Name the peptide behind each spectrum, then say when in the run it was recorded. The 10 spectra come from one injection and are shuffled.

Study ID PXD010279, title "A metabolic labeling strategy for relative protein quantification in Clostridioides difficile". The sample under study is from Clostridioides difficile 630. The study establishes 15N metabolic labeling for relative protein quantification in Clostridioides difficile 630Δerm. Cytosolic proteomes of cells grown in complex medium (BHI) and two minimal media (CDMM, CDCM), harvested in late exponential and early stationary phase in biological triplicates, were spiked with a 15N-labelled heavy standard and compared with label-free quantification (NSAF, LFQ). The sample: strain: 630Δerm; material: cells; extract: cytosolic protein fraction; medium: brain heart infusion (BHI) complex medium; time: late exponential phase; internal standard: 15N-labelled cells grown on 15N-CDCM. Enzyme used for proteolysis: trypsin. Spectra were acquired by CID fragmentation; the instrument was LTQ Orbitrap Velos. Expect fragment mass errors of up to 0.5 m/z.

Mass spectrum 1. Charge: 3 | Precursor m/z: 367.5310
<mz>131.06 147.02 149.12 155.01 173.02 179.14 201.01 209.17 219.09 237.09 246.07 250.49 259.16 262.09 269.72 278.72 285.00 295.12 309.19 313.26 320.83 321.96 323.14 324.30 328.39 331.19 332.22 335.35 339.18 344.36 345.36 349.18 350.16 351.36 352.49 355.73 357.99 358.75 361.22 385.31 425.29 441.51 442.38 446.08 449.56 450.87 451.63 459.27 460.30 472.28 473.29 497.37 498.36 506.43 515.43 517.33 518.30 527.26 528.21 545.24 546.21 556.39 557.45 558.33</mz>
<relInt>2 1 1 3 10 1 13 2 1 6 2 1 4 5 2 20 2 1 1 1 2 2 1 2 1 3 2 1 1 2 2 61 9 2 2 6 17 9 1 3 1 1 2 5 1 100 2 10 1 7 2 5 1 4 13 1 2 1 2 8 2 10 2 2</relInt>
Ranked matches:
1) AEMNVPPSKK (prob. 99%)
Interpreted peaks:
459.27 y4
556.39 y5
278.72 y5++
385.31 y7++
450.87 y8++
515.43 y9++
201.01 b2
446.08 b4
545.24 b5
173.02 a2
460.30 y4 13C
546.21 b5 13C
557.45 y5 13C
Eluted at 30.8 min

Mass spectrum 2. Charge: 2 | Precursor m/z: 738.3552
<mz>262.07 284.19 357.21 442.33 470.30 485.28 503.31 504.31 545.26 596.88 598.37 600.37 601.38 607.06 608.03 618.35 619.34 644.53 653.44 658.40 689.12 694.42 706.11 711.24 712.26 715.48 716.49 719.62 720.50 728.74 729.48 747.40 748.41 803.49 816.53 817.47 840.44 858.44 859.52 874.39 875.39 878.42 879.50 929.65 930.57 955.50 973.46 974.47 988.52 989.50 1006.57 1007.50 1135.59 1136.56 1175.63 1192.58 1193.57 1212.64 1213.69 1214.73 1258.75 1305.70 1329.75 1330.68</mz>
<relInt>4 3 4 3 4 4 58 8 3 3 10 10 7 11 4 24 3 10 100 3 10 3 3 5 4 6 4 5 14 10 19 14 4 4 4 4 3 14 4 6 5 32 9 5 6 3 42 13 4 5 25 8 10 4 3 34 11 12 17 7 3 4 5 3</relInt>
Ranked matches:
1) VAIGEQMEDPSTAK (prob. 99%)
Interpreted peaks:
503.31 y5
618.35 y6
747.40 y7
878.42 y8
1006.57 y9
1135.59 y10
1192.58 y11
596.88 y11++
1305.70 y12
653.44 y12++
689.12 y13++
284.19 b3
470.30 b5
598.37 b6
858.44 b8
973.46 b9
1258.75 b12
1329.75 b13
485.28 y5-H2O
600.37 y6-H2O
988.52 y9-H2O
989.50 y9-NH3
644.53 y12-H2O++
840.44 b8-H2O
955.50 b9-H2O
442.33 a5
504.31 y5 13C
619.34 y6 13C
748.41 y7 13C
859.52 b8 13C
879.50 y8 13C
974.47 b9 13C
1007.50 y9 13C
1136.56 y10 13C
1193.57 y11 13C
1330.68 b13 13C
Eluted at 37.4 min

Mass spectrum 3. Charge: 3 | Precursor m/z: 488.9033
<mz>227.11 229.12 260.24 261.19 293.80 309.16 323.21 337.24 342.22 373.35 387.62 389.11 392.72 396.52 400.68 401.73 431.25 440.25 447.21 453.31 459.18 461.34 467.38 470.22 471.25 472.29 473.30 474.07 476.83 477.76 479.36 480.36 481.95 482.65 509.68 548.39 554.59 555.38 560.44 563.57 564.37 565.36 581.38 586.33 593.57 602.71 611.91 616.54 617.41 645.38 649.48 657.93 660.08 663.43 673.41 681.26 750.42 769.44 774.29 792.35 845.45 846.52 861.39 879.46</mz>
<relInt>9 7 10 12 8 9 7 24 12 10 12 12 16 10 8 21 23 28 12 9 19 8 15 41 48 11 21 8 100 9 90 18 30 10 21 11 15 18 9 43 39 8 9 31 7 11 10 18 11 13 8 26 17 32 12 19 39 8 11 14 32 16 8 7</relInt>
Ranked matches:
1) NKTEISEDTWNK (prob. 99%)
Interpreted peaks:
261.19 y2
447.21 y3
548.39 y4
663.43 y5
792.35 y6
879.46 y7
440.25 y7++
611.91 y10++
473.30 b4
586.33 b5
293.80 b5++
673.41 b6
337.24 b6++
401.73 b7++
459.18 b8++
660.08 b11++
861.39 y7-H2O
Eluted at 60.8 min

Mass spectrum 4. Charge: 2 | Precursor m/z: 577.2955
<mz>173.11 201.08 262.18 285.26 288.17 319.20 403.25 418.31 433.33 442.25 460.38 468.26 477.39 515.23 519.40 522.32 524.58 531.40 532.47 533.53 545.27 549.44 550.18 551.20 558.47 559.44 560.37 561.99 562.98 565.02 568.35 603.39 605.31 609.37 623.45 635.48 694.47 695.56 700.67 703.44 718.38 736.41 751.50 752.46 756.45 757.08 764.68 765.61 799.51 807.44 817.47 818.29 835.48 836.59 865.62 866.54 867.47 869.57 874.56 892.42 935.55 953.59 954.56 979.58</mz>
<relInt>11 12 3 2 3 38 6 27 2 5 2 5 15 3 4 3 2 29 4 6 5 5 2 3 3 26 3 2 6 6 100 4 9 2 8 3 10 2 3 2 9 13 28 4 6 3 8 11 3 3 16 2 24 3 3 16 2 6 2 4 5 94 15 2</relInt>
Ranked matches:
1) SLSDGYLVGSR (prob. 99%)
Interpreted peaks:
262.18 y2
319.20 y3
418.31 y4
531.40 y5
694.47 y6
751.50 y7
866.54 y8
953.59 y9
477.39 y9++
201.08 b2
288.17 b3
403.25 b4
460.38 b5
623.45 b6
736.41 b7
835.48 b8
892.42 b9
979.58 b10
935.55 y9-H2O
442.25 b5-H2O
605.31 b6-H2O
718.38 b7-H2O
817.47 b8-H2O
874.56 b9-H2O
173.11 a2
568.35 parent-H2O++
532.47 y5 13C
695.56 y6 13C
752.46 y7 13C
818.29 b8-H2O 13C
836.59 b8 13C
867.47 y8 13C
954.56 y9 13C
Eluted at 47.4 min

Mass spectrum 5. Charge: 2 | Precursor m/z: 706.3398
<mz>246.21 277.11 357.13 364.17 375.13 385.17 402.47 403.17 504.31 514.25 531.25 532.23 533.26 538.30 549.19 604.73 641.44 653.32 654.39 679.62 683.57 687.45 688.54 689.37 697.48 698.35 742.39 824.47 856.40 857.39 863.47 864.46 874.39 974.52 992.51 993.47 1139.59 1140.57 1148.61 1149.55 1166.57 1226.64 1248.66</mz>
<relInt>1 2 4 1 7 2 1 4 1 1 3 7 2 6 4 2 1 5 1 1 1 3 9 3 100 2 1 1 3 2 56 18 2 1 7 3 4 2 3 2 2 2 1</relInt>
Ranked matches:
1) QGSFEPIDYEVK (prob. 99%)
Interpreted peaks:
246.21 y2
538.30 y4
653.32 y5
863.47 y7
992.51 y8
1139.59 y9
1226.64 y10
549.19 b5
874.39 b8
357.13 y3-H2O
974.52 y8-H2O
403.17 b4-NH3
531.25 b5-H2O
532.23 b5-NH3
742.39 b7-NH3
856.40 b8-H2O
1148.61 b10-H2O
697.48 parent-H2O++
533.26 b5-NH3 13C
654.39 y5 13C
864.46 y7 13C
993.47 y8 13C
1140.57 y9 13C
Eluted at 51.7 min

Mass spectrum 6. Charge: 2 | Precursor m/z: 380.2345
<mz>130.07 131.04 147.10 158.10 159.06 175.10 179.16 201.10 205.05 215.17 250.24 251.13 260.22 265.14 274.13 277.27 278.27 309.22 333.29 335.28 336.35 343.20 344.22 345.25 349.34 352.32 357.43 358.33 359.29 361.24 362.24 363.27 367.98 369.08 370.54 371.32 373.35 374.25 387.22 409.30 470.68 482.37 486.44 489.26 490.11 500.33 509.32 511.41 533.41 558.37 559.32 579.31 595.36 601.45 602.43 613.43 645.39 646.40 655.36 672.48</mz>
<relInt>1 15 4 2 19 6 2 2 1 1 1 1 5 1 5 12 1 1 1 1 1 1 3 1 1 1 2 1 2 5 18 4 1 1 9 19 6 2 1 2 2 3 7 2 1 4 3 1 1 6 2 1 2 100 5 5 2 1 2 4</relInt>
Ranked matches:
1) SADLLLK (prob. 85%)
2) SADIIIK (prob. 15%)
I/L variants: identical fragment masses.
Interpreted peaks, assuming the first:
147.10 y1
260.22 y2
373.35 y3
486.44 y4
601.45 y5
672.48 y6
159.06 b2
274.13 b3
500.33 b5
613.43 b6
482.37 b5-H2O
131.04 a2
371.32 parent-H2O++
374.25 y3 13C
602.43 y5 13C
Eluted at 41.8 min

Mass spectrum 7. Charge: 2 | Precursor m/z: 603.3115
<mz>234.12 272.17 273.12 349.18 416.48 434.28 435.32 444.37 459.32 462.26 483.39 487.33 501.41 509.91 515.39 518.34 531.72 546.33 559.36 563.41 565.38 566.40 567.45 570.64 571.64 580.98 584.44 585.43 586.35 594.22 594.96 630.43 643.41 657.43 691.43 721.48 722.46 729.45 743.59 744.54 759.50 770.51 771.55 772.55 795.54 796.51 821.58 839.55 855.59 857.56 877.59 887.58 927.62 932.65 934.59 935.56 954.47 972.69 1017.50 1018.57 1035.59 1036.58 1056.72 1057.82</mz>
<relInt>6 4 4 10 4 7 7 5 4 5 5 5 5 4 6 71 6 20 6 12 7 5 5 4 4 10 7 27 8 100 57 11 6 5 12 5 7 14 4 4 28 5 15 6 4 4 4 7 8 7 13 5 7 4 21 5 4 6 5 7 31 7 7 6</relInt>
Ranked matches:
1) AVTGWQTIDSK (prob. 99%)
Interpreted peaks:
349.18 y3
462.26 y4
563.41 y5
691.43 y6
877.59 y7
934.59 y8
1035.59 y9
518.34 y9++
272.17 b3
515.39 b5
643.41 b6
744.54 b7
857.56 b8
972.69 b9
444.37 y4-H2O
546.33 y5-NH3
1017.50 y9-H2O
1018.57 y9-NH3
839.55 b8-H2O
954.47 b9-H2O
487.33 a5
594.22 parent-H2O++
935.56 y8 13C
1036.58 y9 13C
Eluted at 43.2 min

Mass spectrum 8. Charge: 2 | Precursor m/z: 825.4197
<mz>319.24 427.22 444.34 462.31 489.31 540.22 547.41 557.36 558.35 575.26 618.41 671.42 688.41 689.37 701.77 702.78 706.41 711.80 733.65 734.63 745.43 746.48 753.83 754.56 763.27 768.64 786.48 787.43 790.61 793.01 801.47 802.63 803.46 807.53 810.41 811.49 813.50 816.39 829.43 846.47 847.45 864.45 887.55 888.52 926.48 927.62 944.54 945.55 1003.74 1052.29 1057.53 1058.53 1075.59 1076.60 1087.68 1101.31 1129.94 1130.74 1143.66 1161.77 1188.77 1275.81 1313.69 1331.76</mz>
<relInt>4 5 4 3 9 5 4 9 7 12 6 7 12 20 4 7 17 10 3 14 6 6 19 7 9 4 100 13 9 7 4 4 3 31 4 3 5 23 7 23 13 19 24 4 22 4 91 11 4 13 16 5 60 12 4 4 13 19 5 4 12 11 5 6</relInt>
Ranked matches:
1) LNFSLMGTPAEGLSGR (prob. 99%)
Interpreted peaks:
319.24 y3
489.31 y5
618.41 y6
786.48 y8
887.55 y9
944.54 y10
1075.59 y11
1188.77 y12
1275.81 y13
462.31 b4
575.26 b5
706.41 b6
864.45 b8
1161.77 b11
1331.76 b13
671.42 y7-H2O
926.48 y10-H2O
1057.53 y11-H2O
557.36 b5-H2O
688.41 b6-H2O
745.43 b7-H2O
846.47 b8-H2O
1143.66 b11-H2O
1313.69 b13-H2O
547.41 a5
689.37 y7 or b6-NH3
816.39 parent-H2O++
787.43 y8 13C
888.52 y9 13C
927.62 y10-H2O 13C
945.55 y10 13C
1076.60 y11 13C
Eluted at 67.9 min

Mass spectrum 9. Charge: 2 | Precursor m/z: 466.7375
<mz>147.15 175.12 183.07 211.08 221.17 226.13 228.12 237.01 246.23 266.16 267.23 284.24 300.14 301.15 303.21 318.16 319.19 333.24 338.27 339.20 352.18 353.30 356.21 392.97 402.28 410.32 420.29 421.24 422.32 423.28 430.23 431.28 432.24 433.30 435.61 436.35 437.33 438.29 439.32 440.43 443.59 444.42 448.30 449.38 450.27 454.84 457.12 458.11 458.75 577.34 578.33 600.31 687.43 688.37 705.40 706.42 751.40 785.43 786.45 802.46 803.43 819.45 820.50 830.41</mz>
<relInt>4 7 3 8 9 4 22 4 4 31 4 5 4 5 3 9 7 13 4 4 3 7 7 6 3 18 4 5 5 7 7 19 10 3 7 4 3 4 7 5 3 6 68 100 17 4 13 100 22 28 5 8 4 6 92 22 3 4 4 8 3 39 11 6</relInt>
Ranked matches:
1) INQEDSVK (prob. 99%)
Interpreted peaks:
147.15 y1
246.23 y2
333.24 y3
448.30 y4
577.34 y5
705.40 y6
819.45 y7
410.32 y7++
228.12 b2
356.21 b3
600.31 b5
786.45 b7
430.23 y4-H2O
431.28 y4-NH3
688.37 y6-NH3
802.46 y7-NH3
211.08 b2-NH3
338.27 b3-H2O
339.20 b3-NH3
458.11 parent-H2O++
578.33 y5 13C
706.42 y6 13C
803.43 y7-NH3 13C
820.50 y7 13C
Eluted at 14.9 min

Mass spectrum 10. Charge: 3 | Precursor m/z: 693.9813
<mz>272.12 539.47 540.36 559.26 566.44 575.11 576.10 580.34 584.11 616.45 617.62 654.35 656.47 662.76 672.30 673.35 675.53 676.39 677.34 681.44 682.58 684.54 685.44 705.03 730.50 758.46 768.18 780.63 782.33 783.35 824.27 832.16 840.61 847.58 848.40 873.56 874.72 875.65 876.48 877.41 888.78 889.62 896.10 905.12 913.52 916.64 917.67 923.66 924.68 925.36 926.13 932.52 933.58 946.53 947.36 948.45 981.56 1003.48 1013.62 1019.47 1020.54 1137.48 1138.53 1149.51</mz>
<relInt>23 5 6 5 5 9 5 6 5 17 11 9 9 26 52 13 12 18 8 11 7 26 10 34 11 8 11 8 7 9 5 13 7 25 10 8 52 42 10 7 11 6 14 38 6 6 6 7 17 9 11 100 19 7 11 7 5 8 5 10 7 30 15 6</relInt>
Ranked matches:
1) AAEETGLPYAGFDGDQADPR (prob. 99%)
Interpreted peaks:
758.46 y7
539.47 y10++
575.11 y11++
656.47 y12++
705.03 y13++
840.61 y16++
559.26 b6
672.30 b7
932.52 b9
1003.48 b10
847.58 b17++
654.35 b7-H2O
681.44 b14-H2O++
272.12 y2 or b3
896.10 b18-H2O++ or y17-H2O++
905.12 y17++ or b18++
673.35 b7 13C
933.58 b9 13C
Eluted at 55.4 min